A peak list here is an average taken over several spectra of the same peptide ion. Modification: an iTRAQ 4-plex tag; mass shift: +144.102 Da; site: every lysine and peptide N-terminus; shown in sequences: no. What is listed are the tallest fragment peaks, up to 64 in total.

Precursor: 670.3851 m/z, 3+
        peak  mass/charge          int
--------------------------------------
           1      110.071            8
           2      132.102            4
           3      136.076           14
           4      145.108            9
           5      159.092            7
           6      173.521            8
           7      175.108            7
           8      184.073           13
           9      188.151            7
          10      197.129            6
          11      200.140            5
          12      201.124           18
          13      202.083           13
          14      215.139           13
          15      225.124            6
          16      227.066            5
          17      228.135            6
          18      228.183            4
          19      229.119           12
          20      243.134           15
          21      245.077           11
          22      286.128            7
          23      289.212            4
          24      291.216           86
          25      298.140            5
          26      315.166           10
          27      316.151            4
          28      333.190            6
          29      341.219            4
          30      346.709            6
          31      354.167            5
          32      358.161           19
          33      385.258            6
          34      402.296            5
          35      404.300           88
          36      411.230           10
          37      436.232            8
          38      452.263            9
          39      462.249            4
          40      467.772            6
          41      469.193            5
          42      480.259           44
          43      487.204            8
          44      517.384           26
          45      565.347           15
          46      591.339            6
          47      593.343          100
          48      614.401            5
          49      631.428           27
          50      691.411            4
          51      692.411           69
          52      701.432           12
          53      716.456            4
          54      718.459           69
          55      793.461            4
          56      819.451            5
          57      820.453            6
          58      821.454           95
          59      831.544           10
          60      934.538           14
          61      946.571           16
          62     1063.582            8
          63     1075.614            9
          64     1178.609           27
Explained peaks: {"y1 +K": 291.216, "y2 +L": 404.300, "y3 +L": 517.384, "y4 +N": 631.428, "y5 +S": 718.459, "y6 +I": 831.544, "y7 +D": 946.571, "y8 +E": 1075.614, "b2 +ST": 333.190, "b3 +F": 480.259, "b4 +L": 593.343, "b5 +V": 692.411, "b6 +E": 821.454, "b7 +L": 934.538, "b8 +E": 1063.582, "b9 +D": 1178.609, "y4-NH3": 614.401, "y5-NH3": 701.432, "b3-H2O": 462.249, "a3": 452.263, "a4": 565.347, "a6": 793.461, "int. SN-H2O": 184.073, "int. NL-CO": 200.140, "int. IS": 201.124, "int. SN": 202.083, "int. EL-CO": 215.139, "int. EL-H2O": 225.124, "int. ED-H2O": 227.066, "int. NL": 228.135, "int. VE": 229.119, "int. EL": 243.134, "int. ED": 245.077, "int. DIS-H2O": 298.140, "int. ISN": 315.166, "int. DIS": 316.151, "int. NLL": 341.219, "int. LED": 358.161, "int. ELED": 487.204, "intact tag": 145.108}
Putative peptide: STFLVELEDISNLLK [99%]
Modifications: only the fixed ones
Elemental formula: C86[13C]6H153N19[15N]2O28
Calculated monoisotopic mass: 2008.1336 Da
Intensity explained: 86%

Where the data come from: Source organism: Plasmodium falciparum. Spectra were acquired by HCD fragmentation.